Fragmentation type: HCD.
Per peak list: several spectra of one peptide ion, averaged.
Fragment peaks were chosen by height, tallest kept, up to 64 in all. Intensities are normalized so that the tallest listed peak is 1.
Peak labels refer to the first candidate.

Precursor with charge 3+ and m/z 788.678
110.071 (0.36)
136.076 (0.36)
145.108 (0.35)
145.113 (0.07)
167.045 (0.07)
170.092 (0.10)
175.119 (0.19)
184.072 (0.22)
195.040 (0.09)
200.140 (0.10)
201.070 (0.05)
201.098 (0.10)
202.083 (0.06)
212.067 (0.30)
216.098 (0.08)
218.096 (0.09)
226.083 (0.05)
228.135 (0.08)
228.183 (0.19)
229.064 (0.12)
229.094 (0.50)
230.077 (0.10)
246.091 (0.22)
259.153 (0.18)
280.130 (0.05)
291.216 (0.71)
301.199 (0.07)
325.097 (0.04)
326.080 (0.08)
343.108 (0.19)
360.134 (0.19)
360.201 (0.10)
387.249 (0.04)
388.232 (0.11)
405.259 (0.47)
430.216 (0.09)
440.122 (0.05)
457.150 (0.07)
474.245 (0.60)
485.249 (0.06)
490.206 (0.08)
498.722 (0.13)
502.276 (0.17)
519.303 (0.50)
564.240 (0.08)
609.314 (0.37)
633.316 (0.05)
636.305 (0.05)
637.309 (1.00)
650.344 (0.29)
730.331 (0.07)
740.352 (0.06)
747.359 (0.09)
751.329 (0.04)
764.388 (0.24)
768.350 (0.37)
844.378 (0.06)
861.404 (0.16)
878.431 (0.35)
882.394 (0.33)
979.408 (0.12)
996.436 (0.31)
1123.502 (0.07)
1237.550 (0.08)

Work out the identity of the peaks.
y1 +K[+144.1021] at 291.216; y2 +N at 405.259; y3 +N at 519.303; y4 +M at 650.344; y5 +N at 764.388; y6 +N at 878.431; y9 +NNM at 1237.550; b1 +[+144.1021]-N at 259.153; b2 +T at 360.201; b3 +N at 474.245; b4 +Y at 637.309; b5 +M at 768.350; b6 +N at 882.394; b7 +N at 996.436; y2-H2O at 387.249; y2-NH3 at 388.232; y3-NH3 at 502.276; y4-NH3 at 633.316; y5-NH3 at 747.359; y6-NH3 at 861.404; b5-NH3 at 751.329; b7-NH3 at 979.408; a4 at 609.314; a5 at 740.352; int NN-CO at 201.098; int TN at 216.098; int MN-CO at 218.096; int NN at 229.094; int MN at 246.091; int MNN at 360.134; imm. Y at 136.076; whole tag at 145.108

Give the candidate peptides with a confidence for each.
1) [+144.1021]-NTNYMNNMNNMNNMNNK[+144.1021] 0.99

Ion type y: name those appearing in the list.
y1, y2, y3, y4, y5, y6 and y9.